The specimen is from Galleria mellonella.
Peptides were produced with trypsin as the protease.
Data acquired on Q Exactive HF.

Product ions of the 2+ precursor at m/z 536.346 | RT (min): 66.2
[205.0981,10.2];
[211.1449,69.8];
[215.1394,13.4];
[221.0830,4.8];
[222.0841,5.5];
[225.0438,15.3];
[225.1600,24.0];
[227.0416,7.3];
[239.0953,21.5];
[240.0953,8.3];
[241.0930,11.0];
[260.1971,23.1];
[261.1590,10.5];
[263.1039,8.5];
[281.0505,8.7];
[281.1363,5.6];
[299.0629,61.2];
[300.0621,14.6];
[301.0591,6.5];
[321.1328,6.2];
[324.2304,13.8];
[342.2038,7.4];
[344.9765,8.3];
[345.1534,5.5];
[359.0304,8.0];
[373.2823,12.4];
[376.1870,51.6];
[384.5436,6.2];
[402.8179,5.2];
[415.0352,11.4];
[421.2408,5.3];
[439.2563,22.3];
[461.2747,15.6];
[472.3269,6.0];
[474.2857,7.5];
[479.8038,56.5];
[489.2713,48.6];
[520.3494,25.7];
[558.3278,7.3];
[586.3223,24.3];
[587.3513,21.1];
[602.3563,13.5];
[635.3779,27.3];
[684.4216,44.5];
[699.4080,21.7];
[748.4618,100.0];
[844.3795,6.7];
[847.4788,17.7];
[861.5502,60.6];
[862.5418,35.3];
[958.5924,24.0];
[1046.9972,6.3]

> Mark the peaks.
| m/z | ion |
|---|---|
| 260.20 | y2 |
| 373.28 | y3 |
| 520.35 | y4 |
| 635.38 | y5 |
| 748.46 | y6 |
| 861.55 | y7 |
| 958.59 | y8 |
| 479.80 | y8^2 |
| 211.14 | b2 |
| 324.23 | b3 |
| 699.41 | b6 |
| 261.16 | int(FL) |
| 263.10 | int(DF) |
| 342.20 | int(IID) |
| 376.19 | int(IDF) |
| 439.26 | int(PIID) |
| 489.27 | int(IIDF) |
| 586.32 | int(PIIDF) |

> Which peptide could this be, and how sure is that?
1. LPIIDFLIK - almost certain

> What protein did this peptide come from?
Collagen alpha-1(XI) chain-like isoform X1 (LOC113517670, A0ABM3MSZ2), residues 388 to 396.

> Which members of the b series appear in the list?
b2, b3 and b6.